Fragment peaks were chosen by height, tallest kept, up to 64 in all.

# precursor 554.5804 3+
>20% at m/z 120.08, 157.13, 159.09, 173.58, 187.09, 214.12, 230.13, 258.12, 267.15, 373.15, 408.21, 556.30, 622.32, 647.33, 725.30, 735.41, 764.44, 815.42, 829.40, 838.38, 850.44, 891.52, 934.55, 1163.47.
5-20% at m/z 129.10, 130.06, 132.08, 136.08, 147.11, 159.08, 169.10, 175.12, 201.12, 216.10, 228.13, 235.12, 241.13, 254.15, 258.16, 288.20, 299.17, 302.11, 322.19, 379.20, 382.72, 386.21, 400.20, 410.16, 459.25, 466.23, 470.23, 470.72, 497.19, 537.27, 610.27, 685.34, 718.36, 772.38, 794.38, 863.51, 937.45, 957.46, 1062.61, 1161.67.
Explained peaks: y4 = 556.30; y7 = 829.40; immonium W = 159.09; immonium F = 120.08; y10 = 1163.47; y3^2 = 230.13; b2 = 214.12; y8-NH3^2 = 470.72; y1 = 175.12; y6 = 772.38; y8 = 957.46; b3 = 400.20; y8-H2O^2 = 470.23; y5 = 685.34; y2 = 322.19; y3 = 459.25
Assignment: VNWVGC[Methylthio]QGSEPHFR
Assignment confidence: 99%
Not ruled out: none
Theoretical neutral mass: 1660.7239 Da; Error: -2.7 ppm; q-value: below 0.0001; Observed mass: 1660.719 Da
Probably co-isolated: ALQSVVQAVPLHELR, 3+, precursor 553.99. Ions: y2 = 288.20; y6 = 764.44; y7 = 863.51; y8 = 934.55; y9 = 1062.61; y10 = 1161.67

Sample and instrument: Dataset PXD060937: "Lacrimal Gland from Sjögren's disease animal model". Organism(s): Mus musculus. Digestion enzyme: trypsin. The mass spectrometer used was Orbitrap Fusion ETD, with HCD as the fragmentation method.